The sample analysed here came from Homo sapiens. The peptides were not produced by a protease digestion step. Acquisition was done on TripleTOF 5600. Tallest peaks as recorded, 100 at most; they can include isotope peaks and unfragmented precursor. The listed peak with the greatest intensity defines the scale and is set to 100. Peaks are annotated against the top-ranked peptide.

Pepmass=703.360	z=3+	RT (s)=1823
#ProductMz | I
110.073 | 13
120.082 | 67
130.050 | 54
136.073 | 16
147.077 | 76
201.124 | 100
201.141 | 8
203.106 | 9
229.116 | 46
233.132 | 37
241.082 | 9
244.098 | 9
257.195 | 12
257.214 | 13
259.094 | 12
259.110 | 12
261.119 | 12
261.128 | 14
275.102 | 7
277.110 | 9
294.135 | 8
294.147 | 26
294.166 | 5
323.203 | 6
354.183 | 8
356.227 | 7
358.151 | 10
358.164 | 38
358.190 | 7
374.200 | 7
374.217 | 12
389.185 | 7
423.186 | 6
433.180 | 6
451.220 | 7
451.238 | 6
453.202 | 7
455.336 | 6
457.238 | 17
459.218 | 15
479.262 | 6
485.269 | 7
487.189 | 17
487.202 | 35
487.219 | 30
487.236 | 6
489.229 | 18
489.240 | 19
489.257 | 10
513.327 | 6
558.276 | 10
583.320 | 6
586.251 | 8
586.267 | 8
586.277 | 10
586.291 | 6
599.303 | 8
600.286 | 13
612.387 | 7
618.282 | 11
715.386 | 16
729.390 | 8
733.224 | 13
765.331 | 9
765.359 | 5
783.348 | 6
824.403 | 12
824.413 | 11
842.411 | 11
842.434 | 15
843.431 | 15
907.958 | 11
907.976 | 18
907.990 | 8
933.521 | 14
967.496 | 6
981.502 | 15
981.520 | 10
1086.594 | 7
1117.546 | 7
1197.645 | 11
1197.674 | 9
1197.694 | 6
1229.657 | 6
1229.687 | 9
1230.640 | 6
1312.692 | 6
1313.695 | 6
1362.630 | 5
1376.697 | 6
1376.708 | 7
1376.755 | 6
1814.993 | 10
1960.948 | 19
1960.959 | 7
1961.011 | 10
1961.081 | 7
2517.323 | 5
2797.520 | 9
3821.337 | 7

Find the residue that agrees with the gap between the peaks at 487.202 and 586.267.
Spacing 99.065 -> valine (V), residue mass 99.068.

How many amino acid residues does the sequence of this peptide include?
Residue count: 17.

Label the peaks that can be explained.
147.077: y1+ | 294.147: y2+ | 423.186: y3+ | 229.116: b2+ | 358.164: b3+ | 487.202: b4+ | 586.267: b5+ | 842.434: b7+ | 1197.645: b10+ | 729.390: b12++ | 907.958: b15++ | 981.502: b16++ | 130.050: y1-NH3+ | 277.110: y2-NH3+ | 1376.697: y11-H2O+ | 824.413: b7-H2O+ | 201.124: a2+ | 558.276: a5+ | 233.132: PY-CO internal | 241.082: EE-H2O internal | 259.094: EE internal | 261.128: PY internal | 356.227: VKQ internal | 389.185: QPY internal | 485.269: EVKQ internal | 489.240: PYLD internal | 618.282: PYLDE internal | 120.082: imm(F) | 136.073: imm(Y) | 843.431: b7+ M+1

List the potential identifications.
DLEEVKQKVQPYLDEFQ (confident, 99%)